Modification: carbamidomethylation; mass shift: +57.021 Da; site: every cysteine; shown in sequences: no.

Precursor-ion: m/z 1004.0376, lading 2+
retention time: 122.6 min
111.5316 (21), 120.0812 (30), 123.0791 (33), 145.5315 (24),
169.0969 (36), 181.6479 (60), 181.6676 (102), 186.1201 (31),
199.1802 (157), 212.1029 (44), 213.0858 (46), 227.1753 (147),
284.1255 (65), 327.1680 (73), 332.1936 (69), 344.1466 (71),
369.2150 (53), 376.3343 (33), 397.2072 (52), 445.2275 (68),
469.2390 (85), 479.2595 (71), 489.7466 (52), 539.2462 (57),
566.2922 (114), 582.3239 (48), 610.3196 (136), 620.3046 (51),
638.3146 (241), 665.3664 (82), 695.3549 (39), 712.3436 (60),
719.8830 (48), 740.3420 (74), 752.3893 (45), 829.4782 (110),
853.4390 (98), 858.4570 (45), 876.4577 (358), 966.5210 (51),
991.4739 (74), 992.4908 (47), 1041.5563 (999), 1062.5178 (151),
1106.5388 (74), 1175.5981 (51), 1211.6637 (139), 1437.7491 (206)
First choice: LLLDDPEGIPDAVEELLR
Estimated confidence: strong
Other possibilities: none close
Mods: none
Formula: C89H147N21O31
Calculated mass: 2006.0572 Da
Intensity explained: 43%
Bond coverage: 6 of 17
Source protein: Cytochrome P450 130 (cyp130, P9WPN5)
Protein positions: 268-285
Measured neutral mass: 2006.061 Da
Residues the ladder does not order: L3-D5, P6-E7, P10-D11, A12-R18
What each peak is:
- a2, 199.18
- b2, 227.18
- internal-PEG, 284.13
- internal-LDD, 344.15
- internal-PEGI, 397.21
- y7, 829.48
- b8, 853.44
- b9, 966.52
- y9, 1041.56
- y11, 1211.66
- y13, 1437.75

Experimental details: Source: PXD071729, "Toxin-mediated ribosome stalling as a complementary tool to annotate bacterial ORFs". The analysed material came from Mycobacterium tuberculosis H37Rv. Digestion enzyme: trypsin. Instrument used: Orbitrap Eclipse.